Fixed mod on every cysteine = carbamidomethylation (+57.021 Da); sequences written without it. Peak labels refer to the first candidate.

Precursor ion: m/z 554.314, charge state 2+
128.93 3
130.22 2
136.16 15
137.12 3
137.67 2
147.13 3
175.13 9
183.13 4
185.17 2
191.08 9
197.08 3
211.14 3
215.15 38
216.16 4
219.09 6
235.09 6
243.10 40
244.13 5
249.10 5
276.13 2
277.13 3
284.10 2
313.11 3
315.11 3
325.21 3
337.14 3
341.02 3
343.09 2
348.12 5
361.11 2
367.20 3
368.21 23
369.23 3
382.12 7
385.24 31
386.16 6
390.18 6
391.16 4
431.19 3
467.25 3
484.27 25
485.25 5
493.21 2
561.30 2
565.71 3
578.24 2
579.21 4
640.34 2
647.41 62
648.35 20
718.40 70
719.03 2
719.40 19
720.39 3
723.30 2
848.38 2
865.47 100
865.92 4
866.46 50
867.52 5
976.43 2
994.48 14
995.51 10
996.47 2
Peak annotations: 136.16 Y immonium, 175.13 y1, 215.15 a2, 243.10 b2, 367.20 y3-H2O, 368.21 y3-NH3, 369.23 y3-NH3 iso1, 385.24 y3, 386.16 y3 iso1, 390.18 b3, 467.25 y4-NH3, 484.27 y4, 485.25 y4 iso1, 647.41 y5, 648.35 y5 iso1, 718.40 y6, 723.30 b6, 865.47 y7, 976.43 y8-H2O, 994.48 y8, 995.51 y8 iso1
Match: LEFAYVPIR
Conf.: 0.99
Other contenders: -
Modified residues: none; Explained intensity: 70%; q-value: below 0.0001; From protein: Tic22-like (Tery_1641, Q115A9); Position in protein: 123-131; Observed mass: 1106.613 Da

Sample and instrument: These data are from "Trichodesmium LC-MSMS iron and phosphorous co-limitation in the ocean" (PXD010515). Species sampled: Trichodesmium erythraeum IMS101. Experimental condition: strain: IMS101. The sample was digested using trypsin. Recorded on Orbitrap Fusion. The fragment scans are low resolution (about ±0.5 m/z).